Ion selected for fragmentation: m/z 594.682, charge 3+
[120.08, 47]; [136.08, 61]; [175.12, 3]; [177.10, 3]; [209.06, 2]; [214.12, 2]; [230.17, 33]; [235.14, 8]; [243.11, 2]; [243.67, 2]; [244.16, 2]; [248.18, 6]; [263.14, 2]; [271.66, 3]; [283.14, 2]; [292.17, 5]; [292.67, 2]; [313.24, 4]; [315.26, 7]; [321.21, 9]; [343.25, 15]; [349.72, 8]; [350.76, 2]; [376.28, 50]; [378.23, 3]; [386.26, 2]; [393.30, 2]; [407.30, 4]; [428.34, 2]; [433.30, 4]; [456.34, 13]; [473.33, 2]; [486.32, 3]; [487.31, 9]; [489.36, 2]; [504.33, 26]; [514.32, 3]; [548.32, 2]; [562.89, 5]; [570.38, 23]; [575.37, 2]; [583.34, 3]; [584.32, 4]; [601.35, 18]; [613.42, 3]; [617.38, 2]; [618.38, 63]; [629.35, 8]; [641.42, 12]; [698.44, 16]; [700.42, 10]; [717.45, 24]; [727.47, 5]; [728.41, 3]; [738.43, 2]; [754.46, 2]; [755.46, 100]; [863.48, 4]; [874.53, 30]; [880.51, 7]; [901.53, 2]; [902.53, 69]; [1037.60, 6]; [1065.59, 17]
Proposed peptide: [TMT6plex]-IINAGGFYVNQK[TMT6plex] [99%]
Monoisotopic mass: 1781.0241 Da | Intensity explained: 87% | Backbone bonds with an ion: 11 of 11 | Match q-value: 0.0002 | From protein: Tyrosine--tRNA ligase, mitochondrial (TyrRS-m, Q9W107) | Species: Drosophila melanogaster | Observed mass: 1781.024 Da
Peak labels: imm. F = 120.08; imm. Y = 136.08; VN internal = 214.12; intact tag = 230.17; YV-CO internal = 235.14; NQ internal = 243.11; y2-NH3++ = 244.16; YV internal = 263.14; a1+ = 315.26; b1+ = 343.25; y1+ = 376.28; a2+ = 428.34; b2+ = 456.34; y2-H2O+ = 486.32; y2-NH3+ = 487.31; y2+ = 504.33; b3+ = 570.38; y3-NH3+ = 601.35; a4+ = 613.42; y3+ = 618.38; b4+ = 641.42; b5+ = 698.44; y4-NH3+ = 700.42; y4+ = 717.45; a6+ = 727.47; b6-NH3+ = 738.43; b6+ = 755.46; y5-NH3+ = 863.48; a7+ = 874.53; y5+ = 880.51; b7+ = 902.53; a8+ = 1037.60; b8+ = 1065.59

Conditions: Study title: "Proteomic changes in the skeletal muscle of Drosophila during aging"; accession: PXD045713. organism=Drosophila melanogaster. Experimental condition: run type: fraction series; strain: w1118; material: thorax (skeletal muscle), male; mixed conditions: age 1 week and 8 weeks; fraction: 13. Cleavage enzyme: trypsin. Instrument and fragmentation method: Orbitrap Fusion, HCD.